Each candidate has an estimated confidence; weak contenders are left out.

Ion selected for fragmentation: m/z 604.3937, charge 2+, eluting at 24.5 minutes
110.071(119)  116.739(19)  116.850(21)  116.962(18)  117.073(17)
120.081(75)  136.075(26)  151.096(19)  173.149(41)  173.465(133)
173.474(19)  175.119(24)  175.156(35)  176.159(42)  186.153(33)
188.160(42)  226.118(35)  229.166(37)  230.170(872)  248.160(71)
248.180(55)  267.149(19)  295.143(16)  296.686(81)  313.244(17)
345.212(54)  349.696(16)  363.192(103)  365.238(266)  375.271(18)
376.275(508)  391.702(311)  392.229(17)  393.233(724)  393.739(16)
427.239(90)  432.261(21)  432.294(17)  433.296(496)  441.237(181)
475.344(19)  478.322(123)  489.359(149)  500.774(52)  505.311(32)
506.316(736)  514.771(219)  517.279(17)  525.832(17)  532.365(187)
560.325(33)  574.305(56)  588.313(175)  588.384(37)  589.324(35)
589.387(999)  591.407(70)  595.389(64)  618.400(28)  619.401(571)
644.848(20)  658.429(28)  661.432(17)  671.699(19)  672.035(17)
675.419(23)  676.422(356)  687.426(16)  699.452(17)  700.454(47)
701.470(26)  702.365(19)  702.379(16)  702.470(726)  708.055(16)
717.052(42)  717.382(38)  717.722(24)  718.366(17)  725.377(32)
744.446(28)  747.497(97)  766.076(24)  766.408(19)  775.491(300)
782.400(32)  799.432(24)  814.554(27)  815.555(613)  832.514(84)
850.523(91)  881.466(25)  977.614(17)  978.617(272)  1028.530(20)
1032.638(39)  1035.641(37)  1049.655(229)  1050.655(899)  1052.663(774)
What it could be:
1) (tmt)-YLLGVGK(tmt): 99%
PTMs: a TMT 6/10/11-plex tag on the N-terminus and a TMT 6/10/11-plex tag on K7
Elemental formula: C52[13C]8H100N10[15N]2O13
Calculated monoisotopic mass: 1206.7742 Da
Error: -1.1 ppm
Explained intensity: 58%
Backbone bonds with an ion: 6 of 6
Organism: Chaetomium thermophilum
Observed mass: 1206.773 Da
Residues whose order the peaks leave open: none
Explained peaks:
* 376.275 = y1 +K(tmt)
* 433.296 = y2 +G
* 532.365 = y3 +V
* 589.387 = y4 +G
* 702.470 = y5 +L
* 815.555 = y6 +L
* 393.233 = b1 +(tmt)-Y
* 506.316 = b2 +L
* 619.401 = b3 +L
* 676.422 = b4 +G
* 775.491 = b5 +V
* 832.514 = b6 +G
* 365.238 = a1
* 478.322 = a2
* 591.407 = a3
* 747.497 = a5
* 595.389 = p-H2O²⁺
* 136.075 = Imm-Y
* 230.170 = tag ion

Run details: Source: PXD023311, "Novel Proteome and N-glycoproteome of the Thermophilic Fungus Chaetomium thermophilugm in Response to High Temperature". Organism(s): Thermochaetoides thermophila. Conditions of this sample: strain: CGMCC 3.17990; material: mycelium; medium: CCM medium; time: 3 days growth; temperature: 30, 50 and 55 °C mixed in one TMT set; fraction: 15. The sample was digested using trypsin. Measured on Q Exactive Plus (HCD).